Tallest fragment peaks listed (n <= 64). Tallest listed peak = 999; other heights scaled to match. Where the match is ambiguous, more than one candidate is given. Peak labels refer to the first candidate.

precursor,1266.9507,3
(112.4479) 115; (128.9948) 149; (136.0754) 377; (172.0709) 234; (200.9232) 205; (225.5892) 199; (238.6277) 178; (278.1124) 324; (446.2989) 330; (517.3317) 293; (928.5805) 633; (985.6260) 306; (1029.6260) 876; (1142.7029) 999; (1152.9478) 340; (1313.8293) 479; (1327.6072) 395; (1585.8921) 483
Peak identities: imm(Y) at 136.08, b(2) at 172.07, internal NY at 278.11, y(4) at 446.30, y(5) at 517.33, y(9) at 928.58, y(10) at 1029.63, y(11) at 1142.70, b(13) at 1327.61, y(16) at 1585.89
Possible peptides:
1) GNYNLGGEQSGHIVM(+15.99)M(+15.99)DYNTTGDGLLTGIQLASVIK [60%]
Observed mass: 3797.830 Da

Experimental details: The material is from Staphylococcus aureus. 100 µg protein reduced (DTT), alkylated (iodoacetamide), trypsin digested, C18 cleaned; 500 ng on 50 cm PepMap C18 nanoLC, 155 min gradient; Orbitrap Fusion Lumos DDA, HCD, MS1 120k, MS2 30k. Proteins were digested with trypsin. Instrument used: Orbitrap Fusion Lumos.